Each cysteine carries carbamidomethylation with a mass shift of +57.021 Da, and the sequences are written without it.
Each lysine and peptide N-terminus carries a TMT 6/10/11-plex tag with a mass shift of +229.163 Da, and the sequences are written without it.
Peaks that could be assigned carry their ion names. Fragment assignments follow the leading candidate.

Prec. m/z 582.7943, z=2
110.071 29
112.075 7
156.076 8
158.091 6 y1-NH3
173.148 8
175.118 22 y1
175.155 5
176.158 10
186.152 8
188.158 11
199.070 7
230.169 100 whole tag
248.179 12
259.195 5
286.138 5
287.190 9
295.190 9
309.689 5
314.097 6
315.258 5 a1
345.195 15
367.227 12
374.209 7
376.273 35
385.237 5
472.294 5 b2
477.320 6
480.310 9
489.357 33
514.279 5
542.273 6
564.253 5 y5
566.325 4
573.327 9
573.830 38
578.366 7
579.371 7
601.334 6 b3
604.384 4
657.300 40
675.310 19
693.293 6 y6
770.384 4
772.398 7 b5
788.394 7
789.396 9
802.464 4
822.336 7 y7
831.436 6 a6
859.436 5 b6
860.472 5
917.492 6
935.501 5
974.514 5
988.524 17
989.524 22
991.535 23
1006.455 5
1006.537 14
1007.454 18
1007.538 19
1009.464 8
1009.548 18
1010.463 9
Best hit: IEENGSMR (prob. 90%)
Modifications: only the fixed ones | Theoretical neutral mass: 1163.5808 Da | Precursor mass error: -5.8 ppm | Matched intensity: 23% | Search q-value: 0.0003

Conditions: The digesting enzyme was trypsin. Ions fragmented via HCD.